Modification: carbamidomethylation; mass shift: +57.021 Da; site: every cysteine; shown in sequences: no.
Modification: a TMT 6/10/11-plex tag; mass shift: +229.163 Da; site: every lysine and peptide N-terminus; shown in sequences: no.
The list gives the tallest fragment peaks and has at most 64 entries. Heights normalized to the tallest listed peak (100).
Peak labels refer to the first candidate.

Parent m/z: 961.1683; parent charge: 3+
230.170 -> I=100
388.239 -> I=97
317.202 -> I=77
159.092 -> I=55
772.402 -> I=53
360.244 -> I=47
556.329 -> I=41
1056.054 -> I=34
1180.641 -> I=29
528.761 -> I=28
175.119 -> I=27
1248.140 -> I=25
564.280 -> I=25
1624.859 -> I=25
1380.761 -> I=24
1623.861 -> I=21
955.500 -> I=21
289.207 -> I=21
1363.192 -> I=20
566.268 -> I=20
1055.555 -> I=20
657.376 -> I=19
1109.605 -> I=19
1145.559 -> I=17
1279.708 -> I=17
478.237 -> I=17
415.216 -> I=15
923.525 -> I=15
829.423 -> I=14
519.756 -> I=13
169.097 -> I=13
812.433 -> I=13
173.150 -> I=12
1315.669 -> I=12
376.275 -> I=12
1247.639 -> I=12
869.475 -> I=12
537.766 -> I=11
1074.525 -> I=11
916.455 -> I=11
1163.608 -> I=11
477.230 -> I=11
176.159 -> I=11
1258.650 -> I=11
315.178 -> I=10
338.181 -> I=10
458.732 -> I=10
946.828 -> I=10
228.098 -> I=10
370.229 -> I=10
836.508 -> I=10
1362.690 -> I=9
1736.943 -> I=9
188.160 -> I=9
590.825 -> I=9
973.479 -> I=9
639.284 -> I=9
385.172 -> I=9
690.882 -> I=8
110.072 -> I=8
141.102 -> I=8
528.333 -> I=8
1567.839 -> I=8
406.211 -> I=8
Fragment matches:
  230.170 intact tag
  388.239 b2
  317.202 b1
  159.092 immonium W
  772.402 b6
  360.244 a2
  556.329 b4
  1056.054 y17++ isotope
  1180.641 y7
  175.119 y1
  1248.140 y21++ isotope
  1624.859 y11 isotope
  1380.761 y9
  1623.861 y11
  955.500 prec-NH3+++
  289.207 a1
  566.268 y4
  1055.555 y17++
  657.376 b5
  1109.605 y6
  1145.559 b11
  1279.708 y8
  923.525 y5
  829.423 b7
  169.097 internal-AP
  812.433 y11++
  1315.669 b13
  1247.639 y21++
  1074.525 b10
  916.455 b8
  1258.650 b12
  338.181 y2
  370.229 b2-H2O
  1736.943 y12
  590.825 y7++
  973.479 b9
  385.172 internal-PATD
  690.882 y9++
  141.102 internal-AP-CO
  528.333 a4
Call: SAPATDGSGTALGWTVAWKNNYR, 99%
PTMs: only the fixed ones; Intensity explained: 77%; Bond coverage: 20 of 22; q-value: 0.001; Protein: Streptavidin (P22629); Observed mass: 2880.483 Da; Termini: one end was not made by the enzyme; Residues whose order the peaks leave open: P3-A4

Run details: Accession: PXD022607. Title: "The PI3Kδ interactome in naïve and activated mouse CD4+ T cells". The sample is from Mus musculus. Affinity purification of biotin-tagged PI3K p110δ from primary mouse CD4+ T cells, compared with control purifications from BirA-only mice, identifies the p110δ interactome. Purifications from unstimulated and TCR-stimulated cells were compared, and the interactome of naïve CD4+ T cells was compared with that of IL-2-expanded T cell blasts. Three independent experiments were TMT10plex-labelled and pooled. Recorded for this sample: material: CD4+ T cell blasts; extract: streptavidin affinity purification; mixed: p110δ-AviTag vs control pull-down, unstimulated vs TCR-stimulated. The peptides come from proteins digested with trypsin. Which instrument and fragmentation? Q Exactive Plus and HCD.